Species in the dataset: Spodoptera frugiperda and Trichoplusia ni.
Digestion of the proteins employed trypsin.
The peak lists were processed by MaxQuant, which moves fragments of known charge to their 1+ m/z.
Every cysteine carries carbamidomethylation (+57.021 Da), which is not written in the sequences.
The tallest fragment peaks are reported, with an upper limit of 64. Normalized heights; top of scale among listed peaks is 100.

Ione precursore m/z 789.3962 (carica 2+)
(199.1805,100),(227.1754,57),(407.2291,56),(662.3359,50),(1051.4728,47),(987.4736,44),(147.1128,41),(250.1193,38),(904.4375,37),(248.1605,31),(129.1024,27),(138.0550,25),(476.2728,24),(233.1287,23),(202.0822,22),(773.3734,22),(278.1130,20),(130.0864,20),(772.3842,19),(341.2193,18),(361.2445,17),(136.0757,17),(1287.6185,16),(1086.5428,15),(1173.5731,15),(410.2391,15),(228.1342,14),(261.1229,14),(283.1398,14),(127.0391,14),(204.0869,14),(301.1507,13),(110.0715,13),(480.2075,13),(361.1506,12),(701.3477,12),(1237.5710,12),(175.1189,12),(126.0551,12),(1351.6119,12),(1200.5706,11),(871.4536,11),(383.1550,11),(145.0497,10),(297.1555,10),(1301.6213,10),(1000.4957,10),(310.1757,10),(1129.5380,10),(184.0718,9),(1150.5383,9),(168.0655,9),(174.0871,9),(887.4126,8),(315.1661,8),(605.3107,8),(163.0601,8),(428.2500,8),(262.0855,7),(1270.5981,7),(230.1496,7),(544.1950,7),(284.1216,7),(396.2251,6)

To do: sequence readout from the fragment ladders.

The precursor sits at m/z 789.3962 with charge 2+, so the neutral mass is 1576.778 Da.

y ions in order from the C-terminus, measured from water plus a proton (19.018):
y1 147.1128: +128.0950 = K
y2 248.1605: +101.0477 = T
y3 361.2445: +113.0840 = L/I
y4 476.2728: +115.0283 = D
y5 605.3107: +129.0379 = E
y6 662.3359: +57.0252 = G
y8 904.4375: +242.1016 = tentatively N + Q, order unknown
y9 1051.4728: +147.0353 = M(+15.99)
y10 1150.5383: +99.0655 = V
y11 1237.5710: +87.0327 = S
y12 1351.6119: +114.0409 = N
From the last y ion to the intact peptide (MH+): 226.17 = a gap consistent with L/I + L/I

b fragments, read from the N-terminus, starting with one proton (1.007):
b2 227.1754: +226.1681 = a gap consistent with L/I + L/I
b3 341.2193: +114.0439 = N
b4 428.2500: +87.0307 = S

So far the sequence reads {226.1681}NSVM[Oxidation]{242.1016}GEDLTK, with masses in place of the unread parts. L is written for L/I.

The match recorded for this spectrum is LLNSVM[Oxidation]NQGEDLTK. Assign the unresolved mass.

LL weighs 226.168, for the gap of 226.1681.
NQ weighs 242.102, for the gap of 242.1016.
The peptide's calculated mass is 1576.777 Da.

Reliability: almost certain, 99%
Matched peaks: y1-H2O at 129.10 | y1-NH3 at 130.09 | y1 at 147.11 | internal-NS-CO at 174.09 | internal-NS-H2O at 184.07 | a2 at 199.18 | internal-NS at 202.08 | b2 at 227.18 | internal-LN at 228.13 | y2-H2O at 230.15 | y2 at 248.16 | internal-M[Oxidation]N at 262.09 | internal-NSV-H2O at 283.14 | internal-LNS-H2O at 297.16 | internal-NSV at 301.15 | internal-LNS at 315.17 | b3 at 341.22 | y3 at 361.24 | b4-H2O at 410.24 | b4 at 428.25 | y4 at 476.27 | y5 at 605.31 | y6 at 662.34 | y7-H2O at 772.38 | y7-NH3 at 773.37 | y8-NH3 at 887.41 | y8 at 904.44 | y9-CH4SO at 987.47 | y9 at 1051.47 | y10-CH4SO at 1086.54 | y10 at 1150.54 | y11-CH4SO at 1173.57 | y11 at 1237.57 | y12-CH4SO at 1287.62 | y12 at 1351.61